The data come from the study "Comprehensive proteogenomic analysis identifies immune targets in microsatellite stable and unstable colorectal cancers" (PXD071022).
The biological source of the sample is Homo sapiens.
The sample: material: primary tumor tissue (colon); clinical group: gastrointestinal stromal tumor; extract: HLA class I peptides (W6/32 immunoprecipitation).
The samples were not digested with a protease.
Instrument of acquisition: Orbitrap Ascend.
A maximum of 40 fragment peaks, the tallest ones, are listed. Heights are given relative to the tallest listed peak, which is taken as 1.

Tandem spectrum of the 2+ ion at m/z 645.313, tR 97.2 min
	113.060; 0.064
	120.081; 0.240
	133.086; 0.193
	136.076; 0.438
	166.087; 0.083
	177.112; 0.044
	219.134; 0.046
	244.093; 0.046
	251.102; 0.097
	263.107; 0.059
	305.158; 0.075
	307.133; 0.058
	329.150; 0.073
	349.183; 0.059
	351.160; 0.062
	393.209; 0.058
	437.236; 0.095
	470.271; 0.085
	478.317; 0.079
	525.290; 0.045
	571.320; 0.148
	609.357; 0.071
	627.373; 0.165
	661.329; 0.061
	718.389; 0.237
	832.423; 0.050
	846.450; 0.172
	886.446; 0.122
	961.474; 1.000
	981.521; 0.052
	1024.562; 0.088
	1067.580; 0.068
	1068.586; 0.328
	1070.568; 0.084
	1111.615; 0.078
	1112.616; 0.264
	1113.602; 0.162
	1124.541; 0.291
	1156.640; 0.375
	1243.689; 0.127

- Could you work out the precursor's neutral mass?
  With 1.00728 as the proton mass, (m/z − 1.00728) × 2 = 1288.611 Da.

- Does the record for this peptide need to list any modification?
  None to report.

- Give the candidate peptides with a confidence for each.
  #1 RVVDTFQDYF | 99%

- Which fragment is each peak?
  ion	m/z
F immonium	120.081
Y immonium	136.076
y1	166.087
QD internal	244.093
y2	329.150
b4	470.271
b5	571.320
b6	718.389
b7	846.450
b8	961.474
b9	1124.541

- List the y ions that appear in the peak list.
  y1 and y2.